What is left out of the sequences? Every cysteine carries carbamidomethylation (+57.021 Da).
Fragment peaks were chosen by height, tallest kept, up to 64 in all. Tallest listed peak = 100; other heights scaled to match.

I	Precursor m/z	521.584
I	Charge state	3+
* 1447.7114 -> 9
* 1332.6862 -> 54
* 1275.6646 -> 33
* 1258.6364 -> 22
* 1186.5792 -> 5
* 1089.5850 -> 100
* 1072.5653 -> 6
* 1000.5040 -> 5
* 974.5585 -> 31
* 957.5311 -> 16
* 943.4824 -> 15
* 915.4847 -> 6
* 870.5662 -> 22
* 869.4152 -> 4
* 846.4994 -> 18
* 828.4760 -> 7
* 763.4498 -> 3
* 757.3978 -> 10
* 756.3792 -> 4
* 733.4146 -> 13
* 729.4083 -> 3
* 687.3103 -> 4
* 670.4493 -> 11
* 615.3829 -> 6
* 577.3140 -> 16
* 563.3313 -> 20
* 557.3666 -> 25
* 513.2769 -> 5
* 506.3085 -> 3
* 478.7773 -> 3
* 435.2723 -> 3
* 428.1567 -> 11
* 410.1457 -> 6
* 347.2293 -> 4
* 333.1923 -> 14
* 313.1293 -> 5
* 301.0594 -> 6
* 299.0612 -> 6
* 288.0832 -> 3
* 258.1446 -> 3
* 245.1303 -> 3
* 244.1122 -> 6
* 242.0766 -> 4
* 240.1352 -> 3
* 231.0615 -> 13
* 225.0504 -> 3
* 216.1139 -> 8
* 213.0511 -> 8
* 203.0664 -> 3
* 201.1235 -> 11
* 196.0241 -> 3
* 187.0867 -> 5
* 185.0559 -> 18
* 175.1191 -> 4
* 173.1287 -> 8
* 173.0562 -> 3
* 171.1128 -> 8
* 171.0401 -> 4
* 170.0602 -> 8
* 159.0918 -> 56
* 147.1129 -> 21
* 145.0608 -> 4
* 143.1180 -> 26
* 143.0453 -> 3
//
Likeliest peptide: DN[Deamidated]GWDQLRPFWK
Estimated confidence: 95%
Could also be: none
PTMs: deamidation on N2 | Explained intensity: 58% | Backbone bonds with an ion: 10 of 11 | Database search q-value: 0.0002 | Source protein: Isovaleryl-CoA dehydrogenase, mitochondrial (ivd-1, G5EEH6) | Residues: 68-79 | Protein's organism: Caenorhabditis elegans | Order taken from the database: P9-F10
Fragment annotation: y8 = 1089.5850, W immonium = 159.0918, y10 = 1332.6862, y9 = 1275.6646, y7 = 974.5585, y9-NH3 = 1258.6364, y1 = 147.1129, y6 = 846.4994, y7-NH3 = 957.5311, y4 = 577.3140, y2 = 333.1923, b2 = 231.0615, y5 = 733.4146, y11 = 1447.7114, b2-H2O = 213.0511, y8-NH3 = 1072.5653, internal-DQLR = 513.2769, internal-N[Deamidated]G-CO = 145.0608, internal-PF = 245.1303, a2 = 203.0664, internal-N[Deamidated]G = 173.0562, b3 = 288.0832

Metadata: Origin (species): Caenorhabditis elegans. Protease for the digest: trypsin. Spectra from Q Exactive. The peak lists were processed by MaxQuant, which moves fragments of known charge to their 1+ m/z.